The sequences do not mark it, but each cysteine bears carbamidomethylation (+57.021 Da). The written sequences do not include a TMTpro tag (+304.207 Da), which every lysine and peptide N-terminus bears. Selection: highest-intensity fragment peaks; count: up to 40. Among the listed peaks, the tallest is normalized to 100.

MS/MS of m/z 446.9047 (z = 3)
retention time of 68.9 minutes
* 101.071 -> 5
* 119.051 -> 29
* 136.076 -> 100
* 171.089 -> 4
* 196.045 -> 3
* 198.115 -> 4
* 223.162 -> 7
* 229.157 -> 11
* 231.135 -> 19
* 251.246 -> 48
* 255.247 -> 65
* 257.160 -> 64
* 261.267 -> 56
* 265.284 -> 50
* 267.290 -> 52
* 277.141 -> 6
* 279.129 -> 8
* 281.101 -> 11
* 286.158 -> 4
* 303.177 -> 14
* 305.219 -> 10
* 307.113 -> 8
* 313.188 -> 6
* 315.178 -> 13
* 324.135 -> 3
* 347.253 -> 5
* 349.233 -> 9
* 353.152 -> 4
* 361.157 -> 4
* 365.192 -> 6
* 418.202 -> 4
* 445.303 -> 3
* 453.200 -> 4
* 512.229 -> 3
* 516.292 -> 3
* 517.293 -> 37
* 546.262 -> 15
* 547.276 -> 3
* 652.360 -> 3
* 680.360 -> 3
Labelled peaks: [(303.177, "y2 +QR"), (418.202, "y3 +D"), (546.262, "y5 +GA"), (517.293, "b2 +PD"), (680.360, "b3 +Y"), (652.360, "a3"), (101.071, "Q immonium"), (136.076, "Y immonium")]
Suggested sequence: PDYLGADQR, 98%
Monoisotopic mass: 1337.6900 Da; Mass error: +1.7 ppm; Share of listed intensity explained: 26%; Backbone bonds with an ion: 5 of 8; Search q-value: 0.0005; Organism: Cricetulus griseus; Observed mass: 1337.692 Da; Order not shown by the fragments: P1-D2, G5-A6, Q8-R9

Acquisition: The material is from Cricetulus griseus. Sample details: run type: fraction series; strain: CHO-K1 GS; material: cells; extract: tryptic peptides, high pH reversed-phase fraction; fraction: fraction 2. Digestion was done with trypsin. Acquisition was done on timsTOF Pro.